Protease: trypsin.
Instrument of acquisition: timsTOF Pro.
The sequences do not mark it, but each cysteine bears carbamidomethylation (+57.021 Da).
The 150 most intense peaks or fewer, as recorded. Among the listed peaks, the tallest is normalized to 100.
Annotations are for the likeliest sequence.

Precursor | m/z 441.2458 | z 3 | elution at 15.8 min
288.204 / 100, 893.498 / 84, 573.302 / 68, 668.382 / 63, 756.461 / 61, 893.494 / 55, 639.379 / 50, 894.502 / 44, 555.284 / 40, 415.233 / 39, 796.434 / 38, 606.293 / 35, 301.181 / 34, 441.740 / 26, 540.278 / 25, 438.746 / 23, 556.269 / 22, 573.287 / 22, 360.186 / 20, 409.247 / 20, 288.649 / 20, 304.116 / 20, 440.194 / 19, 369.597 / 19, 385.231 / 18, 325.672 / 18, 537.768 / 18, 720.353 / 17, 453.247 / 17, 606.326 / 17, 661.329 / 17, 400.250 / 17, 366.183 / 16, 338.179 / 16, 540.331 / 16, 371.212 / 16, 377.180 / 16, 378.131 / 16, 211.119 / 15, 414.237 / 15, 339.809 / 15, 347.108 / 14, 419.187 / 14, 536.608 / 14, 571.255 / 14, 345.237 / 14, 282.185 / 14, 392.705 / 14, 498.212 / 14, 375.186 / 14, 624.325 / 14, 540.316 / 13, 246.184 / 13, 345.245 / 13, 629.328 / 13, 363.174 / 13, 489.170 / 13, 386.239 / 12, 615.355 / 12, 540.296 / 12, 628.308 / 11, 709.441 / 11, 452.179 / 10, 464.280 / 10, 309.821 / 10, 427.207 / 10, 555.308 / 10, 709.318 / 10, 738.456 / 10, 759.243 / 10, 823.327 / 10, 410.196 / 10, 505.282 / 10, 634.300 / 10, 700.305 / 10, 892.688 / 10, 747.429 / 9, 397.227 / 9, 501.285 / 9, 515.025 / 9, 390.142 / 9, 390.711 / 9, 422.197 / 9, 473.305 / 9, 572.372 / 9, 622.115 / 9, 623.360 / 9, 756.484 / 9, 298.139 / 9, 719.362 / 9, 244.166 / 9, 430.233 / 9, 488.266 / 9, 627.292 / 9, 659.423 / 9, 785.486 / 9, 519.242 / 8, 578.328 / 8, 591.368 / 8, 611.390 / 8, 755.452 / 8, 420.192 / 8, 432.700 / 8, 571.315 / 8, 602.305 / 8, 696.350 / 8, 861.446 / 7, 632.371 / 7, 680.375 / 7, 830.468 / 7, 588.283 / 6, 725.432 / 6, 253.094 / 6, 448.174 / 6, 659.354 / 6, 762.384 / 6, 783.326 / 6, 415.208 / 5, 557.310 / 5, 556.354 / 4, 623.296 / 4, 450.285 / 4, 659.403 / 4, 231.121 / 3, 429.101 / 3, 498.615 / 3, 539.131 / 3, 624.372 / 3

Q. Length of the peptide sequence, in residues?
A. The peptide is 11 residues long.

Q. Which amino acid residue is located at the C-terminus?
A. Residue: arginine (R).

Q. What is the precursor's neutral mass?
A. With 1.00728 as the proton mass, (m/z − 1.00728) × 3 = 1320.716 Da.

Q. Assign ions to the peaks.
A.
y2	288.204
y4	540.296
y5	668.382
y6	796.434
y7	893.494
y9²⁺	555.284
y7-NH3²⁺	438.746
b3-H2O	282.185
y7 isotope	894.502

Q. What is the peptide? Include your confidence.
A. LVSEPQKHDIR (0.99)

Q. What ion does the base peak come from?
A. The peak at m/z 288.204 is assigned to y2, which represents the last 2 residues (IR), charge 1+.